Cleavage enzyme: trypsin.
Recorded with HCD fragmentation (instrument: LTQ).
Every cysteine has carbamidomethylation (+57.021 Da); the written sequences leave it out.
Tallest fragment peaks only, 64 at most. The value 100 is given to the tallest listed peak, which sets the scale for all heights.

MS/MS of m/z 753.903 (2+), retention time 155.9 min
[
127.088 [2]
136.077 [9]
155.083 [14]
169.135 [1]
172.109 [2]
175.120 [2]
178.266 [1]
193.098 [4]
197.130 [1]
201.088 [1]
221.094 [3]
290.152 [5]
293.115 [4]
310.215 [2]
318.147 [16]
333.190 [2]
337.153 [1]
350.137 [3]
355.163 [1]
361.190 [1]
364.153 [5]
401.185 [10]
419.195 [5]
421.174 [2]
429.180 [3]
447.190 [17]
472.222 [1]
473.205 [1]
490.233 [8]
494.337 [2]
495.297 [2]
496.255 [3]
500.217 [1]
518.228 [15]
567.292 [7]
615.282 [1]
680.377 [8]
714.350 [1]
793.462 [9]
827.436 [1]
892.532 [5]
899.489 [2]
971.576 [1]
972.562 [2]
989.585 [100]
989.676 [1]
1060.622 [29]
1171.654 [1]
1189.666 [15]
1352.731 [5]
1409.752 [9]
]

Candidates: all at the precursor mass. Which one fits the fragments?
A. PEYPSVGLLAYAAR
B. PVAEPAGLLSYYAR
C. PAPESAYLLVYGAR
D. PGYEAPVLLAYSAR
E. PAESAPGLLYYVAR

Option D: PGYEAPVLLAYSAR.

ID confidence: 0.99
Peaks accounted for: 175.120 -> y1 | 333.190 -> y3 | 496.255 -> y4 | 567.292 -> y5 | 680.377 -> y6 | 793.462 -> y7 | 892.532 -> y8 | 989.585 -> y9 | 495.297 -> y9^2+ | 1060.622 -> y10 | 1189.666 -> y11 | 1352.731 -> y12 | 1409.752 -> y13 | 155.083 -> b2 | 318.147 -> b3 | 447.190 -> b4 | 518.228 -> b5 | 615.282 -> b6 | 714.350 -> b7 | 827.436 -> b8 | 971.576 -> y9-H2O | 972.562 -> y9-NH3 | 1171.654 -> y11-H2O | 429.180 -> b4-H2O | 500.217 -> b5-H2O | 127.088 -> a2 | 290.152 -> a3 | 419.195 -> a4 | 490.233 -> a5 | 169.135 -> internal-PV-CO | 193.098 -> internal-GY-CO | 197.130 -> internal-PV | 201.088 -> internal-EA | 221.094 -> internal-GY | 293.115 -> internal-YE | 310.215 -> internal-PVL | 350.137 -> internal-GYE | 364.153 -> internal-YEA | 421.174 -> internal-GYEA | 494.337 -> internal-PVLLA | 136.077 -> imm. Y